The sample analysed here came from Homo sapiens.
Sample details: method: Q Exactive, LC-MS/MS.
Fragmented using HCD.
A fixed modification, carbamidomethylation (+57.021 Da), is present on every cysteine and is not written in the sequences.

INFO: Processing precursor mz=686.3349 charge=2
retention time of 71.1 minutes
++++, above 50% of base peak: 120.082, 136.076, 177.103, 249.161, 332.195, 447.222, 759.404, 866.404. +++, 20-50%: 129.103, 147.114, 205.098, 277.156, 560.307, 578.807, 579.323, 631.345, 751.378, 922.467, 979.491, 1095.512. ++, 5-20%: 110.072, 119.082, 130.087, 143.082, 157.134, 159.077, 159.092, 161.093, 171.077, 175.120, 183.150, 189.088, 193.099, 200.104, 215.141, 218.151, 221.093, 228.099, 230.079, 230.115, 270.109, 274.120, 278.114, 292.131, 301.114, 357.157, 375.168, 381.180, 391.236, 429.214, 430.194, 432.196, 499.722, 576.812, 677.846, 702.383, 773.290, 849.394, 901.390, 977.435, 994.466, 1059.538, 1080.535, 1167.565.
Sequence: GFSTGYGAAIN(deam)NAK (prob. 95%)
Modified residues: deamidation on N11; Molecular formula: C60H90N16O21; Calculated monoisotopic mass: 1370.6466 Da; Cleavages seen: 12 of 13; Source protein: All-trans-retinol dehydrogenase [NAD(+)] ADH4 (ADH4, P08319); Species: Homo sapiens; Residues whose order the peaks leave open: G1-F2
Annotation: [(136.076, "immonium Y"), (447.222, "y4"), (177.103, "a2"), (759.404, "y8"), (120.082, "immonium F"), (332.195, "y3"), (205.098, "b2"), (129.103, "y1-H2O"), (631.345, "y6"), (979.491, "y10"), (560.307, "y5"), (147.114, "y1"), (922.467, "y9"), (702.383, "y7"), (292.131, "b3"), (130.087, "y1-NH3"), (218.151, "y2"), (274.120, "b3-H2O"), (171.077, "int ST-H2O"), (375.168, "b4-H2O"), (159.077, "int TG"), (430.194, "y4-NH3"), (1080.535, "y11"), (429.214, "y4-H2O"), (193.099, "int GY-CO"), (161.093, "int ST-CO"), (143.082, "int AA"), (230.079, "int N(deam)N"), (189.088, "int ST"), (1167.565, "y12"), (221.093, "int GY"), (301.114, "int N(deam)NA"), (200.104, "int GAA"), (278.114, "int GYG")]